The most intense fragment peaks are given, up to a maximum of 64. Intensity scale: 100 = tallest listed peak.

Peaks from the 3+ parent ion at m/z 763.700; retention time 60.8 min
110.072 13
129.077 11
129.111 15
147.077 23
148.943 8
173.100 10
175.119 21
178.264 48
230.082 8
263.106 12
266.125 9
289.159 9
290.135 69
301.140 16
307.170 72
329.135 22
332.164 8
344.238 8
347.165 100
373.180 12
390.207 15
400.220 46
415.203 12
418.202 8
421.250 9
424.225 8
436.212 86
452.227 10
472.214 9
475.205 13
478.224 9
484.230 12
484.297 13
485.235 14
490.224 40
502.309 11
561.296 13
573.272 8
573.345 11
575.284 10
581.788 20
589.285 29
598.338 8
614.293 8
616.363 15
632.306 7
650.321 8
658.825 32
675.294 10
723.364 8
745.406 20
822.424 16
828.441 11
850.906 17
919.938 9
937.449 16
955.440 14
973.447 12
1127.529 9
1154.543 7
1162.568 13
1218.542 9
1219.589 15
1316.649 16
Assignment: SVQHHPEASPGPQDSHYLFR
Certainty: fairly confident
Mods: none; Share of listed intensity explained: 24%; Bonds covered: 9 of 19; From protein: Carbamoyl phosphate synthase small chain (carA, Q2K612); Location: 364-383; Precursor neutral mass: 2288.078 Da; Specificity: one end was not made by the enzyme; Residues whose order the peaks leave open: S1-H4, P6-S9, P12-Q13, S15-H16, Y17-F19
Interpreted peaks:
m/z 110.07: immonium H
m/z 175.12: y1
m/z 424.23: YLF internal
m/z 452.23: b4
m/z 478.22: b9-H2O++
m/z 573.27: y9-NH3++
m/z 581.79: y9++
m/z 589.29: b5
m/z 598.34: y4
m/z 658.83: y11++
m/z 822.42: y6
m/z 850.91: y15++
m/z 937.45: y7
m/z 955.44: b9-H2O
m/z 973.45: b9
m/z 1127.53: b11
m/z 1162.57: y9
m/z 1219.59: y10
m/z 1316.65: y11

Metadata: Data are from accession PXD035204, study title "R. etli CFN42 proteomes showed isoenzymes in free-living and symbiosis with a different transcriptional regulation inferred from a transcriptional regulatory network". Biological source: Rhizobium etli CFN 42. Sample details: strain: CFN42; material: free-living cells; setting: free-living culture; time: 6 h growth; medium: minimal medium with ammonium chloride and succinate. Peptides were produced with trypsin as the protease. Tandem mass spectra were obtained on LTQ by means of HCD fragmentation.